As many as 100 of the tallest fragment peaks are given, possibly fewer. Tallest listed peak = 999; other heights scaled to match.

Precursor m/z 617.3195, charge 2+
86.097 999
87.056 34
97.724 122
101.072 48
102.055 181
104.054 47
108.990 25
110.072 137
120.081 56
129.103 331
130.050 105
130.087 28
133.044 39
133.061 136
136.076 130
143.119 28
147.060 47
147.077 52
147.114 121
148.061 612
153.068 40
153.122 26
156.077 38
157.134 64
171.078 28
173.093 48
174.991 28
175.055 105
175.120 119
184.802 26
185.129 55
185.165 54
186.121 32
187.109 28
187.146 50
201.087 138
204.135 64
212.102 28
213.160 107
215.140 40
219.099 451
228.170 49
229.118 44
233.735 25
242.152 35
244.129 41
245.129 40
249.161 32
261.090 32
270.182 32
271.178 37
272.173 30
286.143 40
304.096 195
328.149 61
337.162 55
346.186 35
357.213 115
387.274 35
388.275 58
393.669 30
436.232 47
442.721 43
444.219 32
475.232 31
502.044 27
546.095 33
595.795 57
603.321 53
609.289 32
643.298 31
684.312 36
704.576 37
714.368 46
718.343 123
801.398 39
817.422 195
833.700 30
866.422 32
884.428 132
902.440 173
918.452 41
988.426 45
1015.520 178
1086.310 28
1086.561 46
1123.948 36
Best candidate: VKEELDSTLAE, 99%
Modified residues: none | Molecular formula: C52H88N12O22 | Precursor mass error: +8.8 ppm | Protein match: Tropomyosin (NEMVEDRAFT_v1g237239, Q6S5G5) | Location: 228-238 | Measured neutral mass: 1232.624 Da | Order not shown by the fragments: V1-K2, E4-D6
Fragment annotation: imm L/I 86.097, imm E 102.055, y1-H2O 130.050, y1 148.061, internal LA-CO 157.134, internal LA 185.129, internal TL-CO 187.146, y2-H2O 201.087, internal TL 215.140, y2 219.099, b2 228.170, internal LD 229.118, b3 357.213, b8-H2O^2+ 442.721, b6 714.368, b7 801.398, b8-H2O 884.428, b8 902.440, b9 1015.520, b10 1086.561

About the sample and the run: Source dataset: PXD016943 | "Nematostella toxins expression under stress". Species: Nematostella vectensis. The study asks how abiotic stress affects venom (toxin) production in the sea anemone Nematostella vectensis from populations along a latitudinal cline. For proteomics, female polyps from a Massachusetts and a North Carolina population were exposed to a combined stress (heat, salinity, UV) or kept at control conditions, and their proteomes were compared by label-free quantification, with control and stress samples run in pairs and technical triplicates. Sample details: material: whole polyps (3 females pooled); strain: North Carolina population; treatment: control (20 °C, normal conditions). Proteins were subjected to digestion with trypsin. MS instrument: Q Exactive | fragmentation: HCD.